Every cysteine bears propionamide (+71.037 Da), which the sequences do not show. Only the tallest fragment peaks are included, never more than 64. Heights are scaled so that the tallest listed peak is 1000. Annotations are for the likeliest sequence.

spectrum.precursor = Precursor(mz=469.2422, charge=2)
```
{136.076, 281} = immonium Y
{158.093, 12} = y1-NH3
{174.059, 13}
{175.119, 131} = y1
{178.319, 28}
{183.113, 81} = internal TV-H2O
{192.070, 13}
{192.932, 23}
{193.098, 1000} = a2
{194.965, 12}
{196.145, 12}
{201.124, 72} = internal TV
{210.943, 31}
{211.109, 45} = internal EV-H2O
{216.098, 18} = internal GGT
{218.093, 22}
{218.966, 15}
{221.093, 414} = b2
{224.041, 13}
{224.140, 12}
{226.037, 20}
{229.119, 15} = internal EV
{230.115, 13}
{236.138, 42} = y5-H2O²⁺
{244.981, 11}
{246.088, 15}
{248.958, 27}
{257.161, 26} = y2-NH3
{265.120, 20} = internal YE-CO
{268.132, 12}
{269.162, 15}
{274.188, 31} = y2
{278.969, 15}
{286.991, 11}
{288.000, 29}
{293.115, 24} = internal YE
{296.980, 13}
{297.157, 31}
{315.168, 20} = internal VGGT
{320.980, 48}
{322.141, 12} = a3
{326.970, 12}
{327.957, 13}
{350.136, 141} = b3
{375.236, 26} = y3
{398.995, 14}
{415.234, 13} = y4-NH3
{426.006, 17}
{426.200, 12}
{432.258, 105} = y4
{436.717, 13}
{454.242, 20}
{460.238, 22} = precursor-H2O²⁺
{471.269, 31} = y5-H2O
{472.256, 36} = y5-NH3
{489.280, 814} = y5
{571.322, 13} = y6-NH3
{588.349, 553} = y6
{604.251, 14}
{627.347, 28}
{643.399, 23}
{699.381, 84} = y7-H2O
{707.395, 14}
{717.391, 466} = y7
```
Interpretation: GYEVGGTVR (confident)
Modified residues: none
Formula: C40H64N12O14
Error: +3.6 ppm
Explained intensity: 88%
Bonds covered: 7 of 8
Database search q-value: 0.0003

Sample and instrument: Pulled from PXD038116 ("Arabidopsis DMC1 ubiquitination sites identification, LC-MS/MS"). Sample conditions: organism: Arabidopsis thaliana; material: recombinant DMC1 protein purified from Escherichia coli; treatment: in vitro ubiquitination assay. Proteins were digested with trypsin. Acquisition instrument: Orbitrap Fusion Lumos.